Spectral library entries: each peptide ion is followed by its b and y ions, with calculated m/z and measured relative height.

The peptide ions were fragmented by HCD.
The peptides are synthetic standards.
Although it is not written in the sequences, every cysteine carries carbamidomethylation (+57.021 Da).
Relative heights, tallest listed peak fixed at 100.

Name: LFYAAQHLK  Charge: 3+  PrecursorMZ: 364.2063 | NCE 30
147.11,29 (y1);
260.20,13 (y2);
261.16,10 (b2);
334.20,10 (y6^2);
397.26,24 (y3);
415.73,10 (y7^2);
596.35,51 (y5);
667.39,100 (y6);
830.45,18 (y7)

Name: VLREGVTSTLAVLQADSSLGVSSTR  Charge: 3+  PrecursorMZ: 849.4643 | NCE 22
175.12,5 (y1);
213.16,4 (b2);
276.17,10 (y2);
363.20,31 (y3);
369.26,3 (b3);
450.23,100 (y4);
472.26,6 (b9^2);
498.30,1 (b4);
528.81,13 (b10^2);
540.27,2 (y11^2);
549.30,20 (y5);
555.32,11 (b5);
564.32,74 (b11^2);
604.30,18 (y12^2);
606.32,87 (y6);
613.86,77 (b12^2);
654.39,6 (b6);
660.84,17 (y13^2);
670.40,35 (b13^2);
710.38,4 (y14^2);
719.40,26 (y7);
734.43,29 (b14^2);
745.89,1 (y15^2);
755.44,2 (b7);
769.95,38 (b15^2);
802.44,1 (y16^2);
806.44,26 (y8);
827.46,20 (b16^2);
842.47,3 (b8);
870.98,13 (b17^2);
893.47,24 (y9);
896.48,7 (y18^2);
914.49,5 (b18^2);
943.52,7 (b9);
971.04,7 (b19^2);
999.55,11 (b20^2);
1008.50,56 (y10);
1049.08,12 (b21^2);
1056.60,8 (b10);
1079.53,47 (y11);
1092.60,5 (b22^2);
1127.64,21 (b11);
1207.59,34 (y12);
1226.71,28 (b12);
1320.68,17 (y13);
1339.79,11 (b13);
1419.74,4 (y14);
1467.85,2 (b14);
1490.78,2 (y15)

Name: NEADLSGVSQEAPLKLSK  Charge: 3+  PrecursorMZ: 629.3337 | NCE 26
147.11,23 (y1);
234.14,12 (y2);
244.09,63 (b2);
315.13,15 (b3);
343.23,4 (y6^2);
347.23,10 (y3);
378.75,6 (y7^2);
430.16,9 (b4);
550.82,19 (y10^2);
600.35,6 (y11^2);
672.38,64 (y13^2);
685.46,25 (y6);
728.92,24 (y14^2);
756.50,12 (y7);
770.39,4 (b15^2);
786.44,43 (y15^2);
821.95,100 (y16^2);
826.93,6 (b16^2);
885.54,8 (y8);
886.48,8 (y17^2);
1013.60,4 (y9);
1100.63,14 (y10)

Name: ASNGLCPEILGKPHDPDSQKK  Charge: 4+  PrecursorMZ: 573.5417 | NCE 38
147.11,19 (y1);
159.08,24 (b2);
273.12,2 (b3);
275.21,18 (y2);
330.14,12 (b4);
351.69,9 (y6^2);
403.27,4 (y3);
443.22,7 (b5);
477.74,12 (y8^2);
490.30,33 (y4);
526.26,37 (y9^2);
563.64,11 (y15^3);
590.31,6 (y10^2);
603.26,4 (b6);
605.33,6 (y5);
616.98,9 (y16^3);
618.82,24 (y11^2);
675.36,31 (y12^2);
702.38,100 (y6);
731.90,20 (y13^2);
796.43,9 (y14^2);
817.41,18 (y7);
829.35,1 (b8);
844.95,26 (y15^2);
924.97,4 (y16^2);
954.46,10 (y8);
1051.52,65 (y9);
1179.61,3 (y10);
1236.63,11 (y11);
1349.72,6 (y12);
1462.80,2 (y13)

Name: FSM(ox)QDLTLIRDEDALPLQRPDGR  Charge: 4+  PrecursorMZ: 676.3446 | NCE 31
175.12,8 (y1);
232.14,48 (y2);
235.11,17 (b2);
382.14,7 (b3);
469.76,12 (y8^2);
510.20,3 (b4);
546.62,22 (y14^3);
561.82,28 (y10^2);
584.31,15 (y15^3);
600.32,4 (y5);
611.32,3 (b10^2);
619.34,16 (y11^2);
622.01,13 (y16^3);
655.69,43 (y17^3);
693.38,48 (y18^3);
731.73,72 (y19^3);
741.37,7 (y13^2);
774.41,100 (y20^3);
823.42,47 (y21^3);
824.41,35 (b21^3);
852.43,42 (y22^3)

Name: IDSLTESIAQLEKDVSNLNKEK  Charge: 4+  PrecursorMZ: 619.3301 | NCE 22
147.11,1 (y1);
229.12,40 (b2);
316.15,7 (b3);
392.22,1 (y10^3);
416.73,1 (y7^2);
429.23,2 (b4);
466.26,3 (y8^2);
472.93,1 (y12^3);
515.61,1 (y13^3);
518.29,1 (y4);
530.28,1 (b5);
539.29,2 (y14^3);
576.99,1 (y15^3);
587.82,1 (y10^2);
606.00,5 (y16^3);
631.38,1 (y5);
649.01,10 (y17^3);
652.35,1 (y11^2);
659.32,1 (b6);
682.70,45 (y18^3);
708.89,2 (y12^2);
720.39,13 (y19^3);
745.42,1 (y6);
746.36,1 (b7);
749.40,100 (y20^3);
772.40,1 (b14^2);
772.92,3 (y13^2);
776.74,1 (b21^3);
787.74,58 (y21^3);
808.44,4 (y14^2);
821.93,1 (b15^2);
832.45,1 (y7);
859.44,1 (b8);
864.98,1 (y15^2);
908.49,3 (y16^2);
973.02,2 (y17^2);
1023.54,4 (y18^2);
1046.55,1 (y9)

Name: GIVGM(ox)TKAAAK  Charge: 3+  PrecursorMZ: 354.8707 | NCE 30
147.11,53 (y1);
171.11,30 (b2);
218.15,13 (y2);
270.18,1 (b3);
289.19,9 (y3);
295.19,5 (y6^2);
360.22,17 (y4);
368.70,24 (y7^2);
397.22,100 (y8^2);
423.23,3 (b9^2);
446.75,52 (y9^2);
488.32,16 (y5);
589.37,45 (y6);
736.40,7 (y7);
793.42,19 (y8)

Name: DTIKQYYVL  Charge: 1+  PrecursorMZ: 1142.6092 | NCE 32
217.08,23 (b2);
330.17,17 (b3);
458.26,19 (b4);
586.32,100 (b5);
749.38,60 (b6);
813.45,25 (y6);
912.45,31 (b7);
1011.51,33 (b8)

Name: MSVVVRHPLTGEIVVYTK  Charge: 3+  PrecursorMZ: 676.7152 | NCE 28
147.11,12 (y1);
219.08,27 (b2);
248.16,25 (y2);
318.15,13 (b3);
405.23,11 (b7^2);
411.22,26 (y3);
417.22,6 (b4);
453.75,13 (b8^2);
510.29,54 (y4);
510.29,54 (b9^2);
560.82,11 (b10^2);
589.33,3 (b11^2);
609.36,10 (y5);
610.35,49 (y11^2);
653.85,30 (b12^2);
672.39,13 (b6);
678.88,6 (y12^2);
710.39,38 (b13^2);
722.44,10 (y6);
756.93,19 (y13^2);
759.93,43 (b14^2);
806.46,47 (y14^2);
809.45,100 (b7);
809.46,100 (b15^2);
851.49,5 (y7);
856.00,69 (y15^2);
890.99,5 (b16^2);
905.53,49 (y16^2);
908.51,23 (y8);
949.05,73 (y17^2);
1009.56,59 (y9);
1122.64,5 (y10);
1219.69,3 (y11)

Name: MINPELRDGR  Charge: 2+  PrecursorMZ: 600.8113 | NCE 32
175.12,19 (y1);
232.14,100 (y2);
245.13,11 (b2);
308.68,7 (y5^2);
347.17,5 (y3);
359.17,11 (b3);
421.73,24 (y7^2);
478.75,26 (y8^2);
503.27,2 (y4);
535.29,8 (y9^2);
616.35,5 (y5);
745.40,2 (y6);
842.45,11 (y7);
854.46,4 (b7);
969.48,66 (b8);
1026.50,5 (b9)

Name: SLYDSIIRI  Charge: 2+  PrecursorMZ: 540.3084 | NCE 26
132.10,4 (y1);
201.12,34 (b2);
288.20,10 (y2);
364.19,5 (b3);
401.29,10 (y3);
440.25,13 (y7^2);
474.76,3 (b8^2);
479.21,3 (b4);
514.37,10 (y4);
566.25,3 (b5);
601.40,27 (y5);
716.43,43 (y6);
879.49,100 (y7)

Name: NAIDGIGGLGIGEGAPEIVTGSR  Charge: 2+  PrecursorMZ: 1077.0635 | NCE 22
175.12,8 (y1);
186.09,10 (b2);
262.15,4 (y2);
299.17,18 (b3);
319.17,22 (y3);
414.20,10 (b4);
420.22,48 (y4);
471.22,23 (b5);
519.29,34 (y5);
584.30,41 (b6);
632.37,13 (y6);
641.33,11 (b7);
698.35,11 (b8);
785.42,8 (y17^2);
811.43,37 (b9);
858.47,98 (y8);
868.45,24 (b10);
870.47,22 (y19^2);
927.98,19 (y20^2);
981.54,44 (b11);
984.52,18 (y21^2);
986.53,49 (y10);
1038.56,6 (b12);
1115.57,15 (y11);
1167.60,17 (b13);
1172.59,100 (y12);
1224.62,7 (b14);
1285.67,16 (y13);
1295.66,36 (b15);
1342.70,70 (y14);
1455.78,7 (y15);
1512.80,17 (y16);
1569.82,59 (y17);
1634.84,6 (b18);
1733.91,7 (b19);
1739.93,5 (y19);
1854.96,5 (y20)

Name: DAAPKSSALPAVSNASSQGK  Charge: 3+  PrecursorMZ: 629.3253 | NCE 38
147.11,11 (y1);
187.07,42 (b2);
204.13,36 (y2);
258.11,19 (b3);
332.19,23 (y3);
355.16,3 (b4);
419.22,47 (y4);
505.27,3 (b11^2);
506.26,56 (y5);
523.27,17 (y11^2);
570.29,7 (b6);
577.29,47 (y6);
657.32,9 (b7);
691.34,38 (y7);
728.36,52 (b8);
778.37,100 (y8);
841.44,66 (b9);
877.44,51 (y9);
948.47,31 (y10);
1009.53,20 (b11);
1045.53,19 (y11)